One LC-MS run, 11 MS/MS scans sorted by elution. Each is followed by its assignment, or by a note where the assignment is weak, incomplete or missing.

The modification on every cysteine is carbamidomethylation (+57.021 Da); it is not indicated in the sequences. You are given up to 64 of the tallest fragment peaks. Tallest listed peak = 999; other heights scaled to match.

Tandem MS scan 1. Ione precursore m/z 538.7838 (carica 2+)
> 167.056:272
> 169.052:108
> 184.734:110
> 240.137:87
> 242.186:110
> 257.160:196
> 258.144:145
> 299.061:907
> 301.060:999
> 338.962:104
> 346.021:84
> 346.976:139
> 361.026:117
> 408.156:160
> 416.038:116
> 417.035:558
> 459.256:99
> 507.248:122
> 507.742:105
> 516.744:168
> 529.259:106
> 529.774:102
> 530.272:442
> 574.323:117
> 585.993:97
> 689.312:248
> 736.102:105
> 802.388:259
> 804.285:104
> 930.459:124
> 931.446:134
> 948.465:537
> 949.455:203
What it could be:
1) KGETSGELQK - 90%
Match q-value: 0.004
Fragment annotation:
257.160	y2-H2O
258.144	y2-NH3
529.774	p-H2O^2
530.272	p-NH3^2
574.323	y5
689.312	b7
802.388	b8
930.459	b9
931.446	y9-NH3
948.465	y9

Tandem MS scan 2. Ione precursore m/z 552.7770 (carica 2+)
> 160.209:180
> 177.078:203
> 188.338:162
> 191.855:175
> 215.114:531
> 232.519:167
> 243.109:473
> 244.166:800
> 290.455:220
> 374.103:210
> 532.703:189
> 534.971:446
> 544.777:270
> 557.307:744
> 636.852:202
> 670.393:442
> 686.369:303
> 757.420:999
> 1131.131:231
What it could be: no peptide assigned

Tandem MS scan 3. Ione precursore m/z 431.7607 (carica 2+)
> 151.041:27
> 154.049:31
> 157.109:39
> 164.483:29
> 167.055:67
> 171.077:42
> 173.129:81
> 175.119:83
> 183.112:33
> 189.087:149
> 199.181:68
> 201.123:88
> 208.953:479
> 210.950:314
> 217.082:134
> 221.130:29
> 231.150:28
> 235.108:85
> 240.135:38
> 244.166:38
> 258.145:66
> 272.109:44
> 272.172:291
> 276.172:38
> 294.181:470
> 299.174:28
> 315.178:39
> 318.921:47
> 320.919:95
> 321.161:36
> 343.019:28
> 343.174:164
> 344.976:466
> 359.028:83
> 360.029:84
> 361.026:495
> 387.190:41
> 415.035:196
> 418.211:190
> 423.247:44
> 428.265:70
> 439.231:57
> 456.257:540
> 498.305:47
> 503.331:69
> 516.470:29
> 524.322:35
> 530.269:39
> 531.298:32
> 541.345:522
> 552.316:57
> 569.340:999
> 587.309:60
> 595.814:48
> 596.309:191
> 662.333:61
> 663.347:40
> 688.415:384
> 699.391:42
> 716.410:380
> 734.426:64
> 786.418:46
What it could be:
1) RGELIFK - 40%
Fragment annotation:
276.172	b5-H2O^2
294.181	y2
315.178	a3
343.174	b3
423.247	p-NH3^2
428.265	a4
439.231	b4-NH3
456.257	b4
541.345	a5
552.316	b5-NH3
569.340	b5
688.415	a6
716.410	b6

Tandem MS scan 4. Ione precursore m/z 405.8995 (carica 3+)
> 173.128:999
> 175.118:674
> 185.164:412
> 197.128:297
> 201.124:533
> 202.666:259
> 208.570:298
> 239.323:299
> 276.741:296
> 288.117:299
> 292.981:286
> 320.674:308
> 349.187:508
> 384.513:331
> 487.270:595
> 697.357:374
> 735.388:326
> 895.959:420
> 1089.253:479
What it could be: unknown

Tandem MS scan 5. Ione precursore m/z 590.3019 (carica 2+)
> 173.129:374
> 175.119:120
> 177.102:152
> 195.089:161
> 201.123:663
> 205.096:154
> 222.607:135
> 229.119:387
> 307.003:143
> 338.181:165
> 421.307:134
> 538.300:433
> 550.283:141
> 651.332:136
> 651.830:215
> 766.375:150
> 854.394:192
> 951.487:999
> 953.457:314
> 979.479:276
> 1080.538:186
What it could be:
1) VEGNEISLYR - 80%
Fragment annotation:
175.119	y1
201.123	a2
229.119	b2
338.181	y2
538.300	y4
951.487	y8
1080.538	y9

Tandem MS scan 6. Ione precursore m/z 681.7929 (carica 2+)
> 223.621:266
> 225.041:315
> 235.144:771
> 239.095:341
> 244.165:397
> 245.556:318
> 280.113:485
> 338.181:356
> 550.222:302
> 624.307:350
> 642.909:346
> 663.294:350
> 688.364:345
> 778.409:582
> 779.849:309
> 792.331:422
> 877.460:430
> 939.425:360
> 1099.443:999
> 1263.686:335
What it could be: unidentified

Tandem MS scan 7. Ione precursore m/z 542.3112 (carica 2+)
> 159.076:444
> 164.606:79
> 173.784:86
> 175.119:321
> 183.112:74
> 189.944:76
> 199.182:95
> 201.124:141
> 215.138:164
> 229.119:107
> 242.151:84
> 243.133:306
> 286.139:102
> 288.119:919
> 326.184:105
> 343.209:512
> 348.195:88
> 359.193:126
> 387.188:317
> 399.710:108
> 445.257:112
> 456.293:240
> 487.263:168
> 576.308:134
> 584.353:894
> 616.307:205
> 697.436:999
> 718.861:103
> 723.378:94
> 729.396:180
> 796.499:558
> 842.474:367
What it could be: unidentified

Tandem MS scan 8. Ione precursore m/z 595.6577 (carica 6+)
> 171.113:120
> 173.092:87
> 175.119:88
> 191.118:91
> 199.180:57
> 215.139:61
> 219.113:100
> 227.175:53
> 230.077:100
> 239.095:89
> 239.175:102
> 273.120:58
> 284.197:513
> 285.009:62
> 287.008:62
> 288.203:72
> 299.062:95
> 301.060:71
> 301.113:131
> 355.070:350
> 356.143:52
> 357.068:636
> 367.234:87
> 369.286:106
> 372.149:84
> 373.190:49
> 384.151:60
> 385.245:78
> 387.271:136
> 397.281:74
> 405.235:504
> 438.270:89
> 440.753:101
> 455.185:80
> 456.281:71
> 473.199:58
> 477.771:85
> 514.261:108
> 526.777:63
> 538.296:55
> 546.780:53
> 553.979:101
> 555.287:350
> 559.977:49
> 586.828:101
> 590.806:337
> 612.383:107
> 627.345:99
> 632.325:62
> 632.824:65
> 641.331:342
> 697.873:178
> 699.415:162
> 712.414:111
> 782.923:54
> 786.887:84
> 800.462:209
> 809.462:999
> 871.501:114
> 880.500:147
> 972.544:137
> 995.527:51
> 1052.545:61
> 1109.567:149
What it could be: unassigned

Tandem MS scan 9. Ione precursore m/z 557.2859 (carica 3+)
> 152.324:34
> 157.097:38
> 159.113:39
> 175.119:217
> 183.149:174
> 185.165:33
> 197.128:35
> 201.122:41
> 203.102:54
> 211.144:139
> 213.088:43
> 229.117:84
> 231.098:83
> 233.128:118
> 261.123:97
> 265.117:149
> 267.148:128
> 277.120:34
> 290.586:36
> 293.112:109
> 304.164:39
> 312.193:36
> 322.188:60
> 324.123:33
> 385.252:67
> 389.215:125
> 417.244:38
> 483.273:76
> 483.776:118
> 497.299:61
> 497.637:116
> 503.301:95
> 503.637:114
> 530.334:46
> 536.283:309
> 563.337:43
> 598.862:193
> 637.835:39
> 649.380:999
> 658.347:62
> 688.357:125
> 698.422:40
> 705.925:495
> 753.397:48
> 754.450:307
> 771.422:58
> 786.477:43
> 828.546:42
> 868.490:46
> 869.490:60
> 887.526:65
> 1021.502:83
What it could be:
1) FFTEEETQKLLER - 90%
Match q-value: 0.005
Fragment annotation:
175.119	y1
267.148	a2
304.164	y2
417.244	y3
530.334	y4
637.835	y10^2
688.357	y11^2
786.477	y6
887.526	y7

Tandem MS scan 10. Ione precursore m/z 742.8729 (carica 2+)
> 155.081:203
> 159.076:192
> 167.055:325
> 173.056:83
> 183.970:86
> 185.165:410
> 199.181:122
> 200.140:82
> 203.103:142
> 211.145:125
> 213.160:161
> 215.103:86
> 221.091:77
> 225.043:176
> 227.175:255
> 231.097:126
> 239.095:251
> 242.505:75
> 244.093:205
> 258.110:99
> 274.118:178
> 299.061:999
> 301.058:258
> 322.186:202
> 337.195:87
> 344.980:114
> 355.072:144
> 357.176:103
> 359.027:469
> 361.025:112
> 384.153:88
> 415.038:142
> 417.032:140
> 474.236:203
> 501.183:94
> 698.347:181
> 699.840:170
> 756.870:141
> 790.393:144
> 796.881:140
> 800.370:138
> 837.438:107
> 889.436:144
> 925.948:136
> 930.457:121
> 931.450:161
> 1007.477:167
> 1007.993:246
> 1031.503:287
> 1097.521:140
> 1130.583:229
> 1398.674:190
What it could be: unassigned

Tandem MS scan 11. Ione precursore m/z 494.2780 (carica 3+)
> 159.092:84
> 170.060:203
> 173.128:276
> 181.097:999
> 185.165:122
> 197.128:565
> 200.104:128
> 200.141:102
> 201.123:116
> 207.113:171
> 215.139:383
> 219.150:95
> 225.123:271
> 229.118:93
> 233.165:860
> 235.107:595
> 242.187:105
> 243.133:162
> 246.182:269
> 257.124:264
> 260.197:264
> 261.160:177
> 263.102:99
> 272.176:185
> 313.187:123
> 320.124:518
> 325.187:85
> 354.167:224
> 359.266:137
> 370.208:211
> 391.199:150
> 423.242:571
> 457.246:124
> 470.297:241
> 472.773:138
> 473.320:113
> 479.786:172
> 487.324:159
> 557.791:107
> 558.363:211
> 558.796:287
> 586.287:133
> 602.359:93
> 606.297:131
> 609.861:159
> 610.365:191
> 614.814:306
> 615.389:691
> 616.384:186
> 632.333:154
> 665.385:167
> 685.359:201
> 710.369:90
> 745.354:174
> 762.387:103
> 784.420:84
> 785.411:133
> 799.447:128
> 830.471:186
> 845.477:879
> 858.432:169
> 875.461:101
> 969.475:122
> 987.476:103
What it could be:
1) DFFLKDLEGLRK - 60%
Fragment annotation:
200.141	y3-NH3^2
235.107	a2
263.102	b2
473.320	y4
479.786	y8^2
602.359	y5
609.861	y10^2
610.365	y10^2 isotope
830.471	y7

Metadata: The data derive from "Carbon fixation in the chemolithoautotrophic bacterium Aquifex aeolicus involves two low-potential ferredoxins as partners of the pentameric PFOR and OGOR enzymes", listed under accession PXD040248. Taxonomy: Aquifex aeolicus. Sample conditions: strain: VF5; material: cells; medium: SME mineral medium with H2/CO2 and thiosulfate; time: late exponential phase; extract: soluble fraction. Proteins were subjected to digestion with trypsin. Run on Q Exactive, fragmented with HCD.